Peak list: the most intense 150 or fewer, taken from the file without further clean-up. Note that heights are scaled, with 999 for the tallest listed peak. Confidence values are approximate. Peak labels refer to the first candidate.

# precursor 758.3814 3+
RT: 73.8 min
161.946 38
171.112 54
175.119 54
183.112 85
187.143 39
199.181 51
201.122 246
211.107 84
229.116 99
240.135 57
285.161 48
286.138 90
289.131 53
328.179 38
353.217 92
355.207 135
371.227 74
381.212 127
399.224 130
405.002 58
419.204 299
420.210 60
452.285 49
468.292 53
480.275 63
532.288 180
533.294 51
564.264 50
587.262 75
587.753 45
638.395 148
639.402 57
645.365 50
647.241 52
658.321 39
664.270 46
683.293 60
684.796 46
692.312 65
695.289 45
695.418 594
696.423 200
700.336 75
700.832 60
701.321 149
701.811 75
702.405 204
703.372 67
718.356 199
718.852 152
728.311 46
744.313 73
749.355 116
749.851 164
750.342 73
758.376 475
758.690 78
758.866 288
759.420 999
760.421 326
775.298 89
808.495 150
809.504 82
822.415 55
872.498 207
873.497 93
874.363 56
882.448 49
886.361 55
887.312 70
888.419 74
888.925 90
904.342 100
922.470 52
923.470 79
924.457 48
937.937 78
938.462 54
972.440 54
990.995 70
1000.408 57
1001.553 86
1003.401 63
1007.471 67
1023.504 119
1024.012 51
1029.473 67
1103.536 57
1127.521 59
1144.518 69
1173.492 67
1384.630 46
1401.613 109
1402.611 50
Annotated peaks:
175.119  y1
201.122  a2
211.107  b2-H2O
229.116  b2
286.138  b3
355.207  y3-CH4SO
371.227  a4
381.212  b4-H2O
399.224  b4
419.204  y3
420.210  y3 13C
468.292  y4-CH4SO
480.275  b5-H2O
532.288  y4
533.294  y4 13C
564.264  b10-NH3(2+)
638.395  y6-CH4SO
639.402  y6-CH4SO 13C
645.365  y5
658.321  b6
692.312  b12-H2O(2+)
695.418  y7-CH4SO
696.423  y7-CH4SO 13C
701.321  b12(2+)
702.405  y6
749.355  b13-NH3(2+)
749.851  b13-NH3(2+) 13C
758.376  parent(3+)
808.495  y8-CH4SO
809.504  y8-CH4SO 13C
872.498  y8
873.497  y8 13C
882.448  b8-H2O
888.419  y15(2+)
888.925  y15(2+) 13C
937.937  y16(2+)
1001.553  y9
1127.521  b10-NH3
1144.518  b10
1384.630  b12-NH3
1401.613  b12
1402.611  b12 13C
Leading candidate: EVGLVC(cam)KNEDQEIGGIIPM(ox)R
Reliability: firm, 99%
Also possible: none in contention
Elemental formula: C95H161N27O33S2
Monoisotopic mass: 2272.1192 Da
Error: +1.4 ppm
Explained intensity: 52%
Residues the ladder does not order: E1-V2, K7-D10, I13-G14, P18-M19

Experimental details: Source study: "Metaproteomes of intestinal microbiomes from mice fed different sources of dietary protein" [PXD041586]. Recorded for this sample: strain: C57BL/6J; material: feces; treatment: 20% casein protein diet. Digested with trypsin. Instrument and fragmentation method: Q Exactive HF, HCD.